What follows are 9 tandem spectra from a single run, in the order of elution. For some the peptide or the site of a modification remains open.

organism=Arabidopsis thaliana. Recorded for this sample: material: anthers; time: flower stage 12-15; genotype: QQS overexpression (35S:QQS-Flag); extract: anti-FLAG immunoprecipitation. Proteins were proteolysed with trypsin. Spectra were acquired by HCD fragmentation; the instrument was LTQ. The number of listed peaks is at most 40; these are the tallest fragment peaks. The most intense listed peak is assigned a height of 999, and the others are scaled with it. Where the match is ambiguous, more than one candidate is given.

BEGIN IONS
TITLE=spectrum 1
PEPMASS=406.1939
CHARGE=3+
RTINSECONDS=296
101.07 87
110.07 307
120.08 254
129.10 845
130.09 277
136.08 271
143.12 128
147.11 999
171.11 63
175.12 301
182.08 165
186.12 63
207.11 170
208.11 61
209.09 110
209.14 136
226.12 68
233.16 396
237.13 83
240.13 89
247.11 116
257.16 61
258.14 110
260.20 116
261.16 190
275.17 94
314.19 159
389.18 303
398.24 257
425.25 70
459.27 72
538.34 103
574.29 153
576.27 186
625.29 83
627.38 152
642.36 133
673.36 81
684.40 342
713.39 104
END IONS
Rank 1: no reliable match
Neutral mass: 1215.560 Da

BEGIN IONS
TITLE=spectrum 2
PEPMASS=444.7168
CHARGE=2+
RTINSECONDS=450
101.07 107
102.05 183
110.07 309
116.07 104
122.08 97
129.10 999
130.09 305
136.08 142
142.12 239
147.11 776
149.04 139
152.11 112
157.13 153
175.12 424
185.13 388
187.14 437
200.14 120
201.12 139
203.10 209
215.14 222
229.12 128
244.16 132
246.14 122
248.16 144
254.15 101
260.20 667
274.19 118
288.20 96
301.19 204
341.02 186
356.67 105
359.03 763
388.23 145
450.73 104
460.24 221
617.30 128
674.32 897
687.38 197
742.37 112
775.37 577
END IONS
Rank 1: EAVEPDTK
Assignment confidence: low, 55%
Neutral mass: 887.419 Da
Peak labels: 129.10 y1-H2O | 147.11 y1 | 130.09 y1-NH3 | 460.24 y4 | 102.05 a1 | 248.16 y2 | 742.37 y7-NH3

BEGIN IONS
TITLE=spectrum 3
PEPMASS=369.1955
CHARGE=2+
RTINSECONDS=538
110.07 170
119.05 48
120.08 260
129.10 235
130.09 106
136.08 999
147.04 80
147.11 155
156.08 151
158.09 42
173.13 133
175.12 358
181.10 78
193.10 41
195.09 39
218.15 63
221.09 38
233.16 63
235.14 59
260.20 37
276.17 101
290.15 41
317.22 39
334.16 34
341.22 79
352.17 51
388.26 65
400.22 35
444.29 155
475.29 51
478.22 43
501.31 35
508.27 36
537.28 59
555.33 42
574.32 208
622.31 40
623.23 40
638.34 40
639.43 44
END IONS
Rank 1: YGEAGLK
Assignment confidence: high, 90%
Neutral mass: 736.376 Da
Peak labels: 136.08 imm(Y) | 129.10 y1-H2O | 574.32 y6 | 147.11 y1 | 130.09 y1-NH3 | 193.10 a2 | 317.22 y3 | 221.09 b2 | 260.20 y2

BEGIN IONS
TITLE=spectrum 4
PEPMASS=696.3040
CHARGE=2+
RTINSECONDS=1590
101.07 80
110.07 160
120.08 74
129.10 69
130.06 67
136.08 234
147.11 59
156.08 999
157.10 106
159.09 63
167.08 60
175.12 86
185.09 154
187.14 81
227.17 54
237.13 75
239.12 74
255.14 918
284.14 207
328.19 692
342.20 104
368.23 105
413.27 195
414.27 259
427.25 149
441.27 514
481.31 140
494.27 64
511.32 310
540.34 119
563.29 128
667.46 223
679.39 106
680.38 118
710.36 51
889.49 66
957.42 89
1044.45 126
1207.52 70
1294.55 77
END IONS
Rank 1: no confident match
Neutral mass: 1390.593 Da

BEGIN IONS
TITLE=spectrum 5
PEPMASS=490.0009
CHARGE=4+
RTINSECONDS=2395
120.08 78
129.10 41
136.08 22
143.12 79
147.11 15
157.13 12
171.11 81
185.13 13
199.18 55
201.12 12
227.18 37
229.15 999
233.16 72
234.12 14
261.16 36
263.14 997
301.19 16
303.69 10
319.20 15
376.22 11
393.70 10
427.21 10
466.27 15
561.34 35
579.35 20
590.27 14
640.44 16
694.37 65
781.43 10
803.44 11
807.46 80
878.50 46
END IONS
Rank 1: no confident match
Neutral mass: 1955.974 Da

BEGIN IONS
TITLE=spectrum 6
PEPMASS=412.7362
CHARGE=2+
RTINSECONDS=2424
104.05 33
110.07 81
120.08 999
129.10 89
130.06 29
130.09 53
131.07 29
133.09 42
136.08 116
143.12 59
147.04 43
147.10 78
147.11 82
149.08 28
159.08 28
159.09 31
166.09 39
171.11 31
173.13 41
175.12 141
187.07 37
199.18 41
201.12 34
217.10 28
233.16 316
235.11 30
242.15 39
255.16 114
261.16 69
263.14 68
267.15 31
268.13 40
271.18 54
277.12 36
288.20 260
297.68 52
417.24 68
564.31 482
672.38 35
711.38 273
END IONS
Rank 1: unidentified
Neutral mass: 823.458 Da

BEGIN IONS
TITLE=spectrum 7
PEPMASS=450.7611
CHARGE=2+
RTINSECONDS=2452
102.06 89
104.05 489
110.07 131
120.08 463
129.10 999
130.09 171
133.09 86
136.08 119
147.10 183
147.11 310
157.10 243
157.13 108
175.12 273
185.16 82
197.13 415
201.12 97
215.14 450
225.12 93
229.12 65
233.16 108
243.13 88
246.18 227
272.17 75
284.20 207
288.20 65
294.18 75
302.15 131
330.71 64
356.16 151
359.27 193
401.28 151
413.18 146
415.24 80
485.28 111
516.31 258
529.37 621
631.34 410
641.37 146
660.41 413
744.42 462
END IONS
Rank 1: GVLDDIIR
Assignment confidence: very high, 98%
Neutral mass: 899.508 Da
Peak labels: 129.10 a2 | 744.42 y6 | 631.34 y5 | 175.12 y1 | 516.31 y4 | 157.10 b2 | 401.28 y3 | 288.20 y2

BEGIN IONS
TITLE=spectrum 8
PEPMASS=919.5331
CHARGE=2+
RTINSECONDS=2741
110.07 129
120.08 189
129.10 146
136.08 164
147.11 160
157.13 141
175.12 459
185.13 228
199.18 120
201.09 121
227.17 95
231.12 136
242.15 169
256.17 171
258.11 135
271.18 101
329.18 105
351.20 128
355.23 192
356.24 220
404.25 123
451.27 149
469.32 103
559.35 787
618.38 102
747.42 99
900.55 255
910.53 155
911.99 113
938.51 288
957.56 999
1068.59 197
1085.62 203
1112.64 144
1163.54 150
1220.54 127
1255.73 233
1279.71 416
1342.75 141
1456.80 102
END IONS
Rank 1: no confident match
Neutral mass: 1837.052 Da

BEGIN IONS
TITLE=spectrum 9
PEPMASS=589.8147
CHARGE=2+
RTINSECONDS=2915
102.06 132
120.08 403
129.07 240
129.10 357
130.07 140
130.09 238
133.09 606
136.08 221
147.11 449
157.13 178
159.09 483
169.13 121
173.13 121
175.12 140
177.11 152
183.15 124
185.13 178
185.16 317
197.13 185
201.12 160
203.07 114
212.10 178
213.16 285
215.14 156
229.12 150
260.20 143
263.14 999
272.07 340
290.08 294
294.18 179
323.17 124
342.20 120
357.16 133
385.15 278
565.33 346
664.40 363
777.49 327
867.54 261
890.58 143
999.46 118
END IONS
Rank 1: SGWQLVFVDK
Assignment confidence: low, 40%
Neutral mass: 1177.615 Da
Peak labels: 159.09 imm(W) | 147.11 y1 | 120.08 imm(F) | 129.10 y1-H2O | 130.09 y1-NH3
Likely interfering peptide: EC(+57.02)IIVGTLFK [z=2] - 290.08 b2 | 565.33 y5 | 664.40 y6 | 777.49 y7 | 890.58 y8